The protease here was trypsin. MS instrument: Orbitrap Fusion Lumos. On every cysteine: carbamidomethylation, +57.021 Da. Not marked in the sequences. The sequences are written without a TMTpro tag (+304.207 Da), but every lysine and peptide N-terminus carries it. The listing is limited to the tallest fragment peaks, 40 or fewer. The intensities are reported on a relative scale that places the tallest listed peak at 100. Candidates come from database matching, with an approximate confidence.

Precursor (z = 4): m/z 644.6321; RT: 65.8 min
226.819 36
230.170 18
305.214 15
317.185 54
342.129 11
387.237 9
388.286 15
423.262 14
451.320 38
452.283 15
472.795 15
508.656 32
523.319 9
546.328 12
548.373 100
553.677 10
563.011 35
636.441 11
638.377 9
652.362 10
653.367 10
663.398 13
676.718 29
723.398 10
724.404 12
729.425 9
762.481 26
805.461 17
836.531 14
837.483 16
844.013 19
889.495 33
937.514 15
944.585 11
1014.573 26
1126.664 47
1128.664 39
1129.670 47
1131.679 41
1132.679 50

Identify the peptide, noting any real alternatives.
  RGDIVVFKYPEDPK (0.99)

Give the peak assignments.
305.214 [whole tag], 317.185 [b3^2], 342.129 [internal PED], 423.262 [b5^2], 451.320 [y1], 472.795 [b6^2], 508.656 [b8^3], 546.328 [b7^2], 548.373 [y2], 563.011 [b9^3], 638.377 [b11^3], 663.398 [y3], 676.718 [b12^3], 729.425 [b4-NH3], 762.481 [b8^2], 844.013 [b9^2], 889.495 [y5], 944.585 [b6], 1014.573 [b12^2]